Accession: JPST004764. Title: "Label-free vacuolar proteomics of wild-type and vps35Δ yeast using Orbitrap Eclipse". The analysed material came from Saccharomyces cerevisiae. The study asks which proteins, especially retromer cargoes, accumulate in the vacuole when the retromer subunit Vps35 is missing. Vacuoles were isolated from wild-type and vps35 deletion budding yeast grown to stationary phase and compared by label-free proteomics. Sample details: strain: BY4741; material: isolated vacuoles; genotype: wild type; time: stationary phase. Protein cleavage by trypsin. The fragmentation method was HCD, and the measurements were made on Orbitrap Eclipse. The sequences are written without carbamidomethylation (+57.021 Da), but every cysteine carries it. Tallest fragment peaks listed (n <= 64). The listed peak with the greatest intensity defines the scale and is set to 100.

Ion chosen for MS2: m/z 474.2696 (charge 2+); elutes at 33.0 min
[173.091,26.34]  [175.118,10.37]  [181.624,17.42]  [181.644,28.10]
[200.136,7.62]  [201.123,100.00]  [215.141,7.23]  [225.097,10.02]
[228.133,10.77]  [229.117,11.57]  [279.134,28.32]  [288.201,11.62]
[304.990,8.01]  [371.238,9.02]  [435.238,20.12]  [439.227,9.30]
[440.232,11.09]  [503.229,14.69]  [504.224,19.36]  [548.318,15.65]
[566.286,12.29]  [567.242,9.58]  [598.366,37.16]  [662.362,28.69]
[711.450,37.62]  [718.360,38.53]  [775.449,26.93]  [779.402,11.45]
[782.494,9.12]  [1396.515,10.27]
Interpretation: TALNLLM[Oxidation]R [high]
Calculated monoisotopic mass: 946.5270 Da
Precursor mass error: -2.5 ppm
Intensity explained: 35%
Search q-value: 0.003
Protein match: FAS1 domain-containing protein YLR001C (YLR001C, Q07895)
Position in protein: 523-530
Protein's organism: Saccharomyces cerevisiae
Observed mass: 946.525 Da
Order taken from the database: T1-A2, L6-M7
Matched peaks:
173.091: b2
175.118: y1
371.238: y3-CH4SO
435.238: y3
548.318: y4
598.366: y5-CH4SO
662.362: y5
711.450: y6-CH4SO
775.449: y6